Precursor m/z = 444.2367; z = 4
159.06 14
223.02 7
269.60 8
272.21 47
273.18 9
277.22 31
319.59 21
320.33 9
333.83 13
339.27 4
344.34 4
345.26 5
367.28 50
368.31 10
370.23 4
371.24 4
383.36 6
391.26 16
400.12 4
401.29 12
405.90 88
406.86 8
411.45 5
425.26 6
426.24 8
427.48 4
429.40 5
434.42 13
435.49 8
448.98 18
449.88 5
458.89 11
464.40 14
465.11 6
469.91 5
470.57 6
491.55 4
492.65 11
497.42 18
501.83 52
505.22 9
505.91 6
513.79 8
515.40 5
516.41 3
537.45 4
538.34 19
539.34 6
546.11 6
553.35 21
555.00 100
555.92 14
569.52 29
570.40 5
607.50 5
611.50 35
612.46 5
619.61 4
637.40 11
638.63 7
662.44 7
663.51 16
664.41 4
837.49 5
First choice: [TMT6plex]-HWLDDLQVHEPR
Estimated confidence: very high
Formula: C77[13C]4H121N22[15N]O22
Calculated monoisotopic mass: 1772.9161 Da
Intensity explained: 58%
Observed mass: 1772.918 Da
Order not shown by the fragments: P11-R12
Labelled peaks:
272.21 y2 +PR
401.29 y3 +E
538.34 y4 +H
637.40 y5 +V
497.42 y8^2 +DLQ
555.00 y9^2 +D
611.50 y10^2 +L
367.28 b1 +[TMT6plex]-H
553.35 b2 +W
277.22 b2^2
333.83 b3^2 +L
391.26 b4^2 +D
448.98 b5^2 +D
505.22 b6^2 +L
569.52 b7^2 +Q
458.89 b9^3 +VH
501.83 b10^3 +E
339.27 a1
159.06 imm(W)
368.31 b1 iso1
539.34 y4 iso1

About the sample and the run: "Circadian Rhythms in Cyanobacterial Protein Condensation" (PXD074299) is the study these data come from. Source species: Synechococcus elongatus PCC 7942 = FACHB-805. Pellet and supernatant proteins chloroform-methanol extracted, trypsin digested, TMT labelled and fractionated; nano C18 Reprosil column, 180 min ACN gradient, Orbitrap Fusion Lumos DDA top20 HCD. Enzymatic digestion was performed using trypsin. Tandem mass spectra were obtained on Orbitrap Fusion Lumos by means of CID fragmentation. The fragment scans are low resolution (about ±0.5 m/z).